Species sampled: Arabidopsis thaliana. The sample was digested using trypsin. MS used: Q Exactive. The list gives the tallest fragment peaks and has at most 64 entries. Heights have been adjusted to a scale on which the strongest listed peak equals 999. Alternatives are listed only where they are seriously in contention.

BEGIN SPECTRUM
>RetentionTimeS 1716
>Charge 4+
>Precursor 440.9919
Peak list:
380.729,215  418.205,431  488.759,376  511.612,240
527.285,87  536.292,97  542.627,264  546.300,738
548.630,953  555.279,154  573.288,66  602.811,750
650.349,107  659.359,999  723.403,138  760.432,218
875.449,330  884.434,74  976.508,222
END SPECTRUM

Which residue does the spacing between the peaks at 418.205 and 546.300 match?
That is a gap of 128.095, so it matches lysine (K) (residue mass 128.095).

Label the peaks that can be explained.
418.21 [y4], 488.76 [y9 2+], 511.61 [y14 3+], 536.29 [y10-H2O 2+], 546.30 [y5], 602.81 [y11 2+], 650.35 [y12-H2O 2+], 659.36 [y12 2+], 723.40 [y13 2+], 760.43 [y7], 875.45 [y8], 976.51 [y9]

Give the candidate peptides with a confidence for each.
VESKLDLTDTIKDGAR (firm, 99%)

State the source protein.
Protein ACTIVITY OF BC1 COMPLEX KINASE 1, chloroplastic (ABC1K1, Q8RWG1), residues 597 to 612; the same sequence is also encoded elsewhere (other genes: 3).